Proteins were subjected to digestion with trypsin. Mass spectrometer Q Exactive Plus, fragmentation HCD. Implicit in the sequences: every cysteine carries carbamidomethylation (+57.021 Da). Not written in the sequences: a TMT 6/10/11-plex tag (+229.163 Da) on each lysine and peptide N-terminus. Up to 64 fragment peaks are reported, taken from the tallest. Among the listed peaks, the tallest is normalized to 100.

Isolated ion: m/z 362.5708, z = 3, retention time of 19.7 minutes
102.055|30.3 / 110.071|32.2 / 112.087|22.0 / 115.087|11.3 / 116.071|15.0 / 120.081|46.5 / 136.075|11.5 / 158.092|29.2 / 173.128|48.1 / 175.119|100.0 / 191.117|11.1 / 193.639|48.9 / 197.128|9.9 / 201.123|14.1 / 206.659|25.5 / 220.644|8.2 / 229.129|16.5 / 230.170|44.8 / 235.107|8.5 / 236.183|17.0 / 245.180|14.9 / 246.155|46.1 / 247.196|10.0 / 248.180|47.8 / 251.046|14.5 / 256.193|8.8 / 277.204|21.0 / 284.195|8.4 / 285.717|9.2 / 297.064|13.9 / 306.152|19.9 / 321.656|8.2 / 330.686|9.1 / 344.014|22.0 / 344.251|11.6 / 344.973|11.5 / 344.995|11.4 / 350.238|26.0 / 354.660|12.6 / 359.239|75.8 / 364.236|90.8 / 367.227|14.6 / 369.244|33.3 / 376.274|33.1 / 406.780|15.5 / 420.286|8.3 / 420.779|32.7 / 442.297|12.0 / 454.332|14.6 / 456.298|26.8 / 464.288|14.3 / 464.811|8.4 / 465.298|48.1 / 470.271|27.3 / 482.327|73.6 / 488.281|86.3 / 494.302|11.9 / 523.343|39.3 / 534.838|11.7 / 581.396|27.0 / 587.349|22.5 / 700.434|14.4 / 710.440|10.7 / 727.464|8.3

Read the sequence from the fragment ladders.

The precursor appears at m/z 362.5708 with charge 3+; its neutral mass is 1084.691 Da.

y series | from C-terminus | start H2O + H+ (19.018):
y1 175.119: +156.101 = R
y2 246.155: +71.036 = A
y3 359.239: +113.084 = L/I
y4 488.281: +129.042 = E
y5 587.349: +99.068 = V
y6 700.434: +113.085 = L/I
Intact peptide (MH+) less the final y ion: 385.26 = R with the terminal +229.16

Record: peptide RLVEIAR, matched; mass 1084.692 Da, calculated. The steps do not tell L from I, so the letters chosen there are not shown by the ladders.

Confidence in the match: secure, 99%
Fragment assignments: 102.055 (immonium E); 112.087 (immonium R-NH3); 158.092 (y(1)-NH3); 175.119 (y(1)); 193.639 (b(1)++); 229.129 (y(2)-NH3); 230.170 (cleaved tag); 246.155 (y(2)); 359.239 (y(3)); 364.236 (b(4)++); 420.779 (b(5)++); 456.298 (b(6)++); 470.271 (y(4)-H2O); 482.327 (b(2)-NH3); 488.281 (y(4)); 581.396 (b(3)-NH3); 587.349 (y(5)); 700.434 (y(6)); 710.440 (b(4)-NH3); 727.464 (b(4))